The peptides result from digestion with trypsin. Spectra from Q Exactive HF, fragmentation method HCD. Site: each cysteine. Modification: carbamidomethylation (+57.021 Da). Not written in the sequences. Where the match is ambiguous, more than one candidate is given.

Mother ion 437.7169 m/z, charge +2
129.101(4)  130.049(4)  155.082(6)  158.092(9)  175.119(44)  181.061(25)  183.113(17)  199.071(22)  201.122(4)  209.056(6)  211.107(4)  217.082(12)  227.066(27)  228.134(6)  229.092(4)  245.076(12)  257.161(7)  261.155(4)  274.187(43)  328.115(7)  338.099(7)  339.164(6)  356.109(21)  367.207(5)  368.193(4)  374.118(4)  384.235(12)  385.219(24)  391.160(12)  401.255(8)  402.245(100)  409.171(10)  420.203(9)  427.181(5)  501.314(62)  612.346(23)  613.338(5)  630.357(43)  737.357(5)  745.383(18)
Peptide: EDEVQVR, near certain
Elemental formula: C35H59N11O15; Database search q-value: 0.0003; Observed mass: 873.419 Da
Peaks accounted for:
- 402.25: y3
- 501.31: y4
- 175.12: y1
- 274.19: y2
- 630.36: y5
- 227.07: b2-H2O
- 385.22: y3-NH3
- 612.35: y5-H2O
- 356.11: b3-H2O
- 745.38: y6
- 245.08: b2
- 217.08: a2
- 384.24: y3-H2O
- 158.09: y1-NH3
- 257.16: y2-NH3
- 228.13: int(VQ)
- 374.12: b3